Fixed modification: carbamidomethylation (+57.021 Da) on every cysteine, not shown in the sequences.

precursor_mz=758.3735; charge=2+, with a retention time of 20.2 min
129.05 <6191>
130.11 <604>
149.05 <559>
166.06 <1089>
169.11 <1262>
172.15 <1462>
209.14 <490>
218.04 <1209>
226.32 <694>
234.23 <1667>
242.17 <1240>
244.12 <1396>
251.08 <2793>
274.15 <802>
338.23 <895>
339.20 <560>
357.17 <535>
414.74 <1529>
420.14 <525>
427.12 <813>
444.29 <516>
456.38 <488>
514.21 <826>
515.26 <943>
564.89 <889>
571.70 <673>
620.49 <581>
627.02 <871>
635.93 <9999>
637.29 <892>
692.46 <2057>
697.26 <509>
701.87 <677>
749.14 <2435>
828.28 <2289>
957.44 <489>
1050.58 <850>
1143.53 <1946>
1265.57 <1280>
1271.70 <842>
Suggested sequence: LHSQLDGGATSQSSK
How sure: strong
Competing matches: none in contention
PTMs: none; Elemental formula: C61H102N20O25; Calculated monoisotopic mass: 1514.7325 Da; Order not fixed by the main ion series: L5-A9, T10-S13, S14-K15
Peak labels: 234.23 -> y2, 637.29 -> y6, 1050.58 -> y11, 1265.57 -> y13, 701.87 -> y14++, 251.08 -> b2, 338.23 -> b3, 129.05 -> y1-H2O, 620.49 -> y6-NH3, 749.14 -> precursor-H2O++

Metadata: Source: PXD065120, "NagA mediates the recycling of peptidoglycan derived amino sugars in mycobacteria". Biological source: Mycolicibacterium smegmatis. Conditions of this sample: material: whole cells; medium: Middlebrook 7H9; time: mid-exponential phase (OD600 0.8); genotype: wild type. Digested with trypsin. Acquisition was done on Orbitrap Fusion. Fragment m/z values are accurate only to about 0.5.